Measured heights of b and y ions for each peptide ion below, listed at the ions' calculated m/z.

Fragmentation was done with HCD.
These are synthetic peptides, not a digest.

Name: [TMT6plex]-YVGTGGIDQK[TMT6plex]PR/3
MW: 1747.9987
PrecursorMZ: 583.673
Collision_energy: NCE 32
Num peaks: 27
175.119 6 y1
272.172 11 y2
315.218 3 y3++
379.248 100 y4++
393.234 16 b1
436.761 3 y5++
492.302 11 b2
493.303 3 y6++
521.814 2 y7++
549.323 4 b3
550.325 5 y8++
600.849 3 y9++
629.359 15 y10++
650.371 5 b4
678.893 24 y11++
707.393 3 b5
739.424 23 b10++
757.488 5 y4
764.414 19 b6
787.951 8 b11++
872.515 4 y5
877.498 5 b7
992.525 37 b8
1099.642 3 y8
1120.584 1 b9
1200.690 1 y9
1257.711 3 y10

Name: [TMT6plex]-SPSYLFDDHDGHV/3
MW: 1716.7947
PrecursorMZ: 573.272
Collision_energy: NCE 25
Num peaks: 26
118.086 5 y1
255.145 3 y2
282.630 12 y5++
312.167 10 y3
317.202 3 b1
340.143 14 y6++
397.657 12 y7++
427.194 8 y4
471.191 46 y8++
501.287 26 b3
527.733 16 y9++
564.253 16 y5
609.265 3 y10++
646.311 7 b9++
664.350 100 b4
679.279 12 y6
703.825 13 b10++
732.336 18 b11++
777.434 57 b5
794.306 45 y7
800.865 24 b12++
924.503 3 b6
941.375 48 y8
1039.530 3 b7
1054.459 8 y9
1154.557 5 b8

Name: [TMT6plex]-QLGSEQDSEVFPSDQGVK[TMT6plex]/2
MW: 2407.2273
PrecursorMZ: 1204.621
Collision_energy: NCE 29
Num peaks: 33
358.229 29 b1
376.276 38 y1
471.313 21 b2
475.344 7 y2
528.334 11 b3
532.366 17 y3
615.366 9 b4
660.424 54 y4
744.409 17 b5
775.451 9 y5
862.483 5 y6
872.468 12 b6
959.536 100 y7
969.468 1 y16++
987.494 50 b7
1026.010 1 y17++
1074.526 7 b8
1106.604 46 y8
1203.569 33 b9
1205.673 18 y9
1302.637 49 b10
1334.715 5 y10
1421.747 42 y11
1449.706 59 b11
1536.774 7 y12
1633.791 2 b13
1664.833 5 y13
1748.818 21 b14
1793.875 2 y14
1876.876 3 b15
1880.907 3 y15
1933.898 2 b16
1937.929 6 y16

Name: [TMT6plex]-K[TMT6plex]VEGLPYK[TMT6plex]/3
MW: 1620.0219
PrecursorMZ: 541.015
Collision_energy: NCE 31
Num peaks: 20
294.218 8 b1++
318.700 38 y3++
343.752 11 b2++
375.242 1 y4++
376.276 15 y1
408.273 37 b3++
436.784 37 b4++
493.326 100 b5++
539.339 15 y2
587.428 3 b1
623.384 6 b7++
636.392 88 y3
686.497 1 b2
749.476 5 y4
806.497 16 y5
815.539 4 b3
872.561 7 b4
935.540 7 y6
985.645 22 b5
1034.608 5 y7

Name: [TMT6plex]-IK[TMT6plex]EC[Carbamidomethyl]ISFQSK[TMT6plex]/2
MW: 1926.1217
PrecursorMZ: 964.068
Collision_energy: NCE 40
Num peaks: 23
343.254 64 b1
376.276 88 y1
463.308 100 y2
551.838 9 b5++
591.366 45 y3
595.354 27 b6++
668.889 7 b7++
700.512 73 b2
732.918 9 b8++
738.435 44 y4
792.945 24 y9++
825.467 79 y5
829.555 74 b3
938.551 24 y6
989.585 70 b4
1098.582 41 y7
1102.669 51 b5
1189.702 58 b6
1227.624 39 y8
1336.770 29 b7
1464.828 28 b8
1551.860 12 b9
1584.882 17 y9

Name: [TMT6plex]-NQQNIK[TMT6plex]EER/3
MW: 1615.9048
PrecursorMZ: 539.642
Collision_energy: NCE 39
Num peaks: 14
175.119 100 y1
304.162 84 y2
344.213 17 b1
433.204 9 y3
472.272 17 b2
509.298 8 y6++
573.327 8 y7++
592.861 49 b6++
600.330 15 b3
637.357 13 y8++
657.383 100 b7++
714.373 17 b4
721.904 69 b8++
827.457 9 b5

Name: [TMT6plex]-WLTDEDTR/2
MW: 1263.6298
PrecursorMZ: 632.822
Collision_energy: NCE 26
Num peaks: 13
175.119 3 y1
276.167 100 y2
391.194 3 y3
416.250 6 b1
520.236 11 y4
529.334 4 b2
630.381 2 b3
736.311 2 y6
745.408 15 b4
849.395 4 y7
874.451 4 b5
989.478 73 b6
1090.525 2 b7

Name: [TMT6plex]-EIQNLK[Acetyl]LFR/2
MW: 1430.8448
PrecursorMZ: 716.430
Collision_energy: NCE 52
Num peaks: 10
175.119 52 y1
322.187 9 y2
359.213 100 b1
435.271 6 y3
472.297 44 b2
600.355 45 b3
605.377 3 y4
714.398 35 b4
827.482 8 b5
832.504 1 y6

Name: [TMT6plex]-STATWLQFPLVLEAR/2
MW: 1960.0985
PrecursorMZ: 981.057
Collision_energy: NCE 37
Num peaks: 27
175.119 53 y1
246.156 96 y2
317.202 47 b1
375.199 11 y3
418.250 56 b2
488.283 24 y4
489.287 67 b3
587.351 11 y5
590.335 100 b4
700.435 7 y6
776.414 87 b5
797.488 73 y7
889.498 69 b6
944.556 49 y8
1017.557 87 b7
1072.615 58 y9
1164.625 51 b8
1185.699 64 y10
1261.678 2 b9
1371.778 53 y11
1374.762 7 b10
1472.826 40 y12
1473.830 22 b11
1543.863 27 y13
1644.911 20 y14
1715.957 2 b13
1786.994 9 b14

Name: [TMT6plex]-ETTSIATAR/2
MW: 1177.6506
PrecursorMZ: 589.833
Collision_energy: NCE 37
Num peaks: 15
175.119 85 y1
246.156 8 y2
347.204 8 y3
359.213 35 b1
418.241 12 y4
460.260 15 b2
531.325 8 y5
561.308 19 b3
618.357 19 y6
648.340 100 b4
719.405 23 y7
761.424 77 b5
820.452 69 y8
832.461 81 b6
933.509 31 b7

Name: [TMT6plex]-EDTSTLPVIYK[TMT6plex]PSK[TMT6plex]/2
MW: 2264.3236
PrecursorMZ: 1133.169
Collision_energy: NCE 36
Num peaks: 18
359.213 5 b1
376.276 100 y1
474.240 16 b2
560.361 36 y3
575.287 6 b3
662.319 9 b4
695.447 11 y8++
763.367 23 b5
853.492 10 b11++
876.451 29 b6
917.618 15 y4
973.504 3 b7
1072.572 11 b8
1080.682 14 y5
1185.656 7 b9
1193.766 10 y6
1348.720 5 b10
1389.887 28 y8

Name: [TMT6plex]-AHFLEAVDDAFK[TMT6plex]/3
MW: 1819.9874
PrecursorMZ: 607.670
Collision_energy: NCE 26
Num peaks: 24
293.171 9 b3++
349.713 11 b4++
376.276 28 y1
414.234 45 b5++
438.266 8 b2
449.753 100 b6++
462.255 1 y6++
499.287 14 b7++
523.344 46 y2
556.801 22 b8++
585.335 8 b3
594.381 20 y3
614.314 38 b9++
649.833 17 b10++
698.419 7 b4
709.408 22 y4
723.367 1 b11++
824.435 49 y5
827.461 8 b5
898.498 8 b6
923.504 10 y6
994.541 5 y7
997.567 3 b7
1123.583 2 y8

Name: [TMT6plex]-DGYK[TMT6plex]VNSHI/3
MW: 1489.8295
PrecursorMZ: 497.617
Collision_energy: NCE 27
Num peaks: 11
132.102 2 y1
269.161 16 y2
345.197 3 b1
356.193 6 y3
461.774 12 b4++
470.236 3 y4
511.308 14 b5++
568.329 32 b6++
573.827 4 y8++
611.845 100 b7++
680.375 19 b8++